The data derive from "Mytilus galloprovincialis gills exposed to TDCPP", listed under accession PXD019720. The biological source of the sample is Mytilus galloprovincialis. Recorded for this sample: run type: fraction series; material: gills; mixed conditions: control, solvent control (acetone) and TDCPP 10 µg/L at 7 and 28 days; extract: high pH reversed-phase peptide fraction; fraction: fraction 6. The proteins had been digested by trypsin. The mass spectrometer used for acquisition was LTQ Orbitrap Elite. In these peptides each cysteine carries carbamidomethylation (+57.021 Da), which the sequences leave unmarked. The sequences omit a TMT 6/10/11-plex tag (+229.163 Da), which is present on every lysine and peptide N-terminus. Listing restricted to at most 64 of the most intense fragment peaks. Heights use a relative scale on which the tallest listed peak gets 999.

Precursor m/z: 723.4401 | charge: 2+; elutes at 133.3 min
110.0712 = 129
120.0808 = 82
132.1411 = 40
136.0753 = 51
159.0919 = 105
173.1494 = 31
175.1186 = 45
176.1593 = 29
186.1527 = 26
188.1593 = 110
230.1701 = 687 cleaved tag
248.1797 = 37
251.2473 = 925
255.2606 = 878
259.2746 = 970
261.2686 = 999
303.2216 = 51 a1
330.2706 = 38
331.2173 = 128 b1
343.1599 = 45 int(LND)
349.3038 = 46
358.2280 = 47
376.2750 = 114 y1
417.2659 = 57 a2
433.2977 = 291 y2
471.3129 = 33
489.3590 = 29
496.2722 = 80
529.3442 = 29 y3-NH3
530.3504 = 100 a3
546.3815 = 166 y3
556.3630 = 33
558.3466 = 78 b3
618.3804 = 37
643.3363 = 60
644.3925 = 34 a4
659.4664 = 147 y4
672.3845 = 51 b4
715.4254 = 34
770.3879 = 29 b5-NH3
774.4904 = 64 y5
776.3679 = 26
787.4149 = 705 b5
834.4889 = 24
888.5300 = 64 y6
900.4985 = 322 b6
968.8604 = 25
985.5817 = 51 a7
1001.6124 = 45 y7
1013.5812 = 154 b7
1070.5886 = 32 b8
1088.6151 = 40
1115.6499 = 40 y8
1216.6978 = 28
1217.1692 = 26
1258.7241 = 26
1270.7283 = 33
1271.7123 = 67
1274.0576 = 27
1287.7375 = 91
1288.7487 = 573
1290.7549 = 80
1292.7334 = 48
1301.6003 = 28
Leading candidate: TNLNDLIGK
Probability: 99%
Not ruled out: none in contention
Calculated mass: 1444.8655 Da; Error: +0.1 ppm; Cleavages seen: 8 of 8; Protein: Nesprin-1 (MGAL_10B088968, A0A8B6F2T3); Protein's organism: Mytilus galloprovincialis; Residues whose order the peaks leave open: none